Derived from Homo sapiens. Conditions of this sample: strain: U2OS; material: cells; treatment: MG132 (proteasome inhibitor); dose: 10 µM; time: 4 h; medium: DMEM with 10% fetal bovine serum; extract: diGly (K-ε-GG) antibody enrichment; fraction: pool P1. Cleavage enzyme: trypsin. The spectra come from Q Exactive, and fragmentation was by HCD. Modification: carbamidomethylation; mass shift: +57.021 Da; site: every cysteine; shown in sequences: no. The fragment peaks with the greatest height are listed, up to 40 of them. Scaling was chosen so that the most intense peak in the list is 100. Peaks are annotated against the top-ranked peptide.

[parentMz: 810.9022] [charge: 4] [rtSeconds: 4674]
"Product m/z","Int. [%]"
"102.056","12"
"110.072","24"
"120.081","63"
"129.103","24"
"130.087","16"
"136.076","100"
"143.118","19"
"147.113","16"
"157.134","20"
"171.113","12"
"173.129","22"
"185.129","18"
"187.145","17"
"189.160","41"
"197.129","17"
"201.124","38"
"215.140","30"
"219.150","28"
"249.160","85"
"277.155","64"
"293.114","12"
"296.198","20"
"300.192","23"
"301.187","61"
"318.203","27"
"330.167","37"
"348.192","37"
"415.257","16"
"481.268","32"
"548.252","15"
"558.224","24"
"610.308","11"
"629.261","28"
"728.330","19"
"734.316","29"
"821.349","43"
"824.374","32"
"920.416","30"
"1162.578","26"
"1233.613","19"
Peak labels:
- 102.056: imm(E)
- 120.081: imm(F)
- 129.103: y1-H2O+
- 130.087: y1-NH3+
- 136.076: imm(Y)
- 143.118: internal AV-CO
- 147.113: y1+
- 171.113: internal AV
- 173.129: internal TV-CO
- 187.145: a2+
- 197.129: b2-H2O+
- 201.124: internal TV
- 215.140: b2+
- 296.198: b3-H2O+
- 301.187: y3+
- 415.257: b4+
- 548.252: y5+
- 558.224: internal PPSM[Oxidation]E
- 629.261: internal PPSM[Oxidation]EA
- 734.316: y7+
- 821.349: y8+
- 824.374: y16++
- 920.416: y9+
Peptide: ITVTPSSK[GG]ELLFYPPSM[Oxidation]EAVVSGESCPGK
Reliability: high, 90%
Next best: none in contention
Modified residues: a diglycine remnant of ubiquitin on K8 and oxidation on M17 | Bond coverage: 9 of 28 | Order taken from the database: I1-T2, V3-T4, P5-Y13, P14-V20, G23-E24, S25-C26, P27-G28